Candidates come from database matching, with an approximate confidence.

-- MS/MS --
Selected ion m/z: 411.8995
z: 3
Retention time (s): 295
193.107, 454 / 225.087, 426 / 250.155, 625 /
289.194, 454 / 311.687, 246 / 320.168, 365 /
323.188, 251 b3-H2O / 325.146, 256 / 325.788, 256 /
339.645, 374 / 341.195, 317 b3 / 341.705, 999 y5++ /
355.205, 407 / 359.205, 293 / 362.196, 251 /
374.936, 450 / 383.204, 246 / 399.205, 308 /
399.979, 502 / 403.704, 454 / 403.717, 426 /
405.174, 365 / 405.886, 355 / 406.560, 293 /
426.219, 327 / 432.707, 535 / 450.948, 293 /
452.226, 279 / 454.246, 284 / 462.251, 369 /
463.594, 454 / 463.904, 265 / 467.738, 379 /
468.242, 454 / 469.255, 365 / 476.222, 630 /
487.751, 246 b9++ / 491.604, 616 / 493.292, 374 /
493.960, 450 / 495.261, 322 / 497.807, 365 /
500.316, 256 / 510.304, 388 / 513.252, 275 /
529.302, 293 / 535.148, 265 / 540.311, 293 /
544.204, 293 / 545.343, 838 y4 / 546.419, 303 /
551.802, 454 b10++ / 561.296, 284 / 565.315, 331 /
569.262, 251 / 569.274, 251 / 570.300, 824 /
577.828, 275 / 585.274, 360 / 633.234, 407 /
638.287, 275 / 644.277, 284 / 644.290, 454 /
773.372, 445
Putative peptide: RPSPGGHERKL, probable
Calculated mass: 1232.6738 Da
Error: +2.3 ppm
Bonds covered: 5 of 10
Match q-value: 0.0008
From protein: Nuclear protein 1 (Nupr1, Q9WTK0)
Position in protein: 56-66
Species: Mus musculus

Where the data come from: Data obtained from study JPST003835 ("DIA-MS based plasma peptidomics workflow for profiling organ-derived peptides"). In terms of species, the sample is from Mus musculus. Take into account that no protease digestion was applied to these peptides. For these measurements the instrument was timsTOF HT.